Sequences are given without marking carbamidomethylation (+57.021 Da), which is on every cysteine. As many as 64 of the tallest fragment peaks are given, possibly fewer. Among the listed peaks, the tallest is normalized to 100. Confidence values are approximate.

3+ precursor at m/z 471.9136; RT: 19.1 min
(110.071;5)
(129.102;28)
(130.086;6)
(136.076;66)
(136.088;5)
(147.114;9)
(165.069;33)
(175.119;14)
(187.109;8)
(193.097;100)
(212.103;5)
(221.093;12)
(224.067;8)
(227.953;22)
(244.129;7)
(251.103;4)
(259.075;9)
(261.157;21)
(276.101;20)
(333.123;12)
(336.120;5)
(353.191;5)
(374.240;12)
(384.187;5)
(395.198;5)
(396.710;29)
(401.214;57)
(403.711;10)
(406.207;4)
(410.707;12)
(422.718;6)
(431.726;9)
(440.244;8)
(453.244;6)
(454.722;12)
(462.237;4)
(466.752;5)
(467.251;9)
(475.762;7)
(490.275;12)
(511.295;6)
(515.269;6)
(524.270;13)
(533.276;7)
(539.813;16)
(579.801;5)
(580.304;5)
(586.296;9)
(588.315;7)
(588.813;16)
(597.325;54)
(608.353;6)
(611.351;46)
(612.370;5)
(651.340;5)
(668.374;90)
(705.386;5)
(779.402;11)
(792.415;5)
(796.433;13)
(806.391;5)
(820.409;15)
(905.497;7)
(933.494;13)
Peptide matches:
* GYDVTRNPHLNK: high, 99%
Formula: C61H96N20O19
Bond coverage: 8 of 11
Marked peaks:
y1 147.114
y2 261.157
y3 374.240
y4 511.295
y5 608.353
y8^2+ 490.275
y9^2+ 539.813
y10^2+ 597.325
b2 221.093
b3 336.120
b7 806.391
y1-18 129.102
y1-17 130.086
y2-17 244.129
y6-17^2+ 353.191
y10-18^2+ 588.315
y10-17^2+ 588.813
a2 193.097
Imm-H 110.071
Imm-Y 136.076
Probably co-isolated: M(ox)QGPIPER, charge 2, m/z 472.24; its peaks: y1 175.119, b2 276.101, b3 333.123, y3 401.214, y5 611.351, y6 668.374, y7 796.433

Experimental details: Species in the dataset: Mus musculus and Heterocephalus glaber. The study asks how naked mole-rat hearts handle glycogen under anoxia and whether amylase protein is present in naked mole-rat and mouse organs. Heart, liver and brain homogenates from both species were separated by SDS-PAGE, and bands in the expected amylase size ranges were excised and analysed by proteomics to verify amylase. Sample details: extract: in-gel tryptic digest. The proteins were cleaved with trypsin. The spectra come from Orbitrap Exploris 480, and fragmentation was by HCD.